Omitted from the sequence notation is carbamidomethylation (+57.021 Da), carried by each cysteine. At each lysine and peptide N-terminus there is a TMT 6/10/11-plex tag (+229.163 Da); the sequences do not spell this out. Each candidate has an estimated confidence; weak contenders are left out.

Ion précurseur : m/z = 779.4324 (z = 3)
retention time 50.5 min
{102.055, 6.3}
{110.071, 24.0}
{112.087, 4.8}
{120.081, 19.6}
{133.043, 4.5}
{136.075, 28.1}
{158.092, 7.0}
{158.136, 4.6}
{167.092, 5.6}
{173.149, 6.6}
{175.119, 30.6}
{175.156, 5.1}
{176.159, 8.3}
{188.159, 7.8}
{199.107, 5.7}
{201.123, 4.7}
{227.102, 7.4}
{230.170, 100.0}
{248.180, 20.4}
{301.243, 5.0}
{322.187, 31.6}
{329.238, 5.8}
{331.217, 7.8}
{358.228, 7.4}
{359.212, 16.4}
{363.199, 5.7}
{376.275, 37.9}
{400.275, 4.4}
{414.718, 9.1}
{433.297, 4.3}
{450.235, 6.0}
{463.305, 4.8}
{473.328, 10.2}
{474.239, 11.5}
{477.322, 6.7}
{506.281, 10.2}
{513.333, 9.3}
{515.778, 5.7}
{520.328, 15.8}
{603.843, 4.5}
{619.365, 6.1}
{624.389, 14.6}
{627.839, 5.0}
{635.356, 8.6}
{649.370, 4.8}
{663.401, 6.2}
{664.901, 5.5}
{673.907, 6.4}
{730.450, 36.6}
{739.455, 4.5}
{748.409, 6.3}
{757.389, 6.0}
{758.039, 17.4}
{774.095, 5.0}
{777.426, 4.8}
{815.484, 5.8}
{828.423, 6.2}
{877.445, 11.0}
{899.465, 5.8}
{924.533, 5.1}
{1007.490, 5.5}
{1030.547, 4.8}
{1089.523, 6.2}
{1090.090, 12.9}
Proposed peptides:
  EFLEEPDKLQEGSK | 0.99
Modified residues: only the fixed ones; Elemental formula: C96[13C]12H173N20[15N]3O33; Calculated monoisotopic mass: 2335.2880 Da; Matched intensity: 38%; Bonds covered: 11 of 13; Species: Mus musculus; Precursor neutral mass: 2335.275 Da
Fragment assignments: [(102.055, "imm E"), (120.081, "imm F"), (230.170, "tag ion"), (331.217, "a(1)"), (359.212, "b(1)"), (376.275, "y(1)"), (463.305, "y(2)"), (506.281, "b(2)"), (520.328, "y(3)"), (619.365, "b(3)"), (624.389, "y(7)++"), (649.370, "y(4)"), (748.409, "b(4)"), (777.426, "y(5)"), (877.445, "b(5)"), (1089.523, "b(7)")]

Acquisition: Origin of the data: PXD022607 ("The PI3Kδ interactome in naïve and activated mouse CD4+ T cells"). Organism(s): Mus musculus. The sample was digested using trypsin. Precursors were fragmented using HCD; instrument: Q Exactive Plus.